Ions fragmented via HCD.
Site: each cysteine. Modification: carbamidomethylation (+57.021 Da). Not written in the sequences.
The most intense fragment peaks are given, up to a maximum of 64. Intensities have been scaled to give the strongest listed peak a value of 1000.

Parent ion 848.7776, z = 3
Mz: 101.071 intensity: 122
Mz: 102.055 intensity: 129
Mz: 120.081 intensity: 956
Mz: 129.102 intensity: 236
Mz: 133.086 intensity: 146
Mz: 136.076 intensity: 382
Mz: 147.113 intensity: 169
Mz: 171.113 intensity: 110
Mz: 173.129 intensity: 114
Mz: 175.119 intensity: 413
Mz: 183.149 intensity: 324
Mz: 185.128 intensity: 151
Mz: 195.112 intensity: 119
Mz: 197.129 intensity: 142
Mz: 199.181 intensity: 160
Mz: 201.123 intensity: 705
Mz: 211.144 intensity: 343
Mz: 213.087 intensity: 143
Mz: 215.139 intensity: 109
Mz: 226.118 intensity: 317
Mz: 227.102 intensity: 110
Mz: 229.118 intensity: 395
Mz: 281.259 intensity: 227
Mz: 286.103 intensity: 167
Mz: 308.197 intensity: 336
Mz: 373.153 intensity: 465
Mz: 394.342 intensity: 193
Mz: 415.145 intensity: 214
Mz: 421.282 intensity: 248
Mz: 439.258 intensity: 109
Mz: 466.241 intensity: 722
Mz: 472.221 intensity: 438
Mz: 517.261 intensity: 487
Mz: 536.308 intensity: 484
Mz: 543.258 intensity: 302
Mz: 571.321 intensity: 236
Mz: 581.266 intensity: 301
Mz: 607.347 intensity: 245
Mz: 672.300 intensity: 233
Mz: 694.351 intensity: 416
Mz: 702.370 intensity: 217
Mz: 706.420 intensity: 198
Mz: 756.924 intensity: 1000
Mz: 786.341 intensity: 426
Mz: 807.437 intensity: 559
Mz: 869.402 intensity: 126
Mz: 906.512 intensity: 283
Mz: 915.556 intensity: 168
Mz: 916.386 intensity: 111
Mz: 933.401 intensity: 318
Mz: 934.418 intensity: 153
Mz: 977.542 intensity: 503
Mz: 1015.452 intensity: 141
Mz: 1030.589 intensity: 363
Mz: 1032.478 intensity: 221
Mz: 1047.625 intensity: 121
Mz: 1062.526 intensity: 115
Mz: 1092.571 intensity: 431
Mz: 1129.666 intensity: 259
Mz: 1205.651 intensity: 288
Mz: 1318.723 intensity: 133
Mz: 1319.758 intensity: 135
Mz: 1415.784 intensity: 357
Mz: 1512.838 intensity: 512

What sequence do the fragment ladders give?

With a charge of 3+, the precursor at m/z 848.7776 amounts to 2543.311 Da as a neutral molecule.

y series read C-terminus first; origin at water plus a proton (19.018):
y1 175.119: +156.101 = R
y3 466.241: +291.122 = perhaps Q + Y (order unknown)
y4 581.266: +115.025 = D
y5 694.351: +113.085 = L/I
y6 807.437: +113.086 = L/I
y7 906.512: +99.075 = V
y8 977.542: +71.030 = A
y9 1092.571: +115.029 = D
y10 1205.651: +113.080 = L/I
y11 1318.723: +113.072 = L/I
y12 1415.784: +97.061 = P
y13 1512.838: +97.054 = P
Step from the last y ion to MH+: 1031.48 = a gap (residues unknown)

b series, N-terminal residue first, counted from a proton (1.007):
b2 226.118: +225.111 = perhaps P + Q (order unknown)
b3 373.153: +147.035 = M(+15.99)
b4 472.221: +99.068 = V
b5 543.258: +71.037 = A
b6 672.300: +129.042 = E
b7 786.341: +114.041 = N
b8 933.401: +147.060 = F
b9 1032.478: +99.077 = V

Reading, N- to C-terminus: [225.111]M[Oxidation]VAENFVPPLLDAVLLD[291.122]R (unresolved stretches are given as masses). L is written for L/I.

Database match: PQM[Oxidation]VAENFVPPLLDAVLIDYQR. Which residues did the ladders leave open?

225.111 = PQ (calculated 225.111)
291.122 = YQ (calculated 291.122)
The whole peptide comes to 2543.309 Da, against 2543.311 measured.

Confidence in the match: high, 99%
Fragment matches: 101.071: imm. Q, 102.055: imm. E, 120.081: imm. F, 136.076: imm. Y, 171.113: internal VA, 175.119: y1, 183.149: internal PL-CO, 195.112: internal PP, 197.129: internal VP, 201.123: internal LD-CO, 211.144: internal PL, 226.118: b2, 229.118: internal LD, 308.197: internal PPL, 373.153: b3, 421.282: internal PPLL, 466.241: y3, 472.221: b4, 536.308: internal PPLLD, 543.258: b5, 581.266: y4, 607.347: internal PPLLDA, 672.300: b6, 694.351: y5, 756.924: y13²⁺, 786.341: b7, 807.437: y6, 906.512: y7, 916.386: b8-NH3, 933.401: b8, 977.542: y8, 1015.452: b9-NH3, 1032.478: b9, 1092.571: y9, 1205.651: y10, 1318.723: y11, 1415.784: y12, 1512.838: y13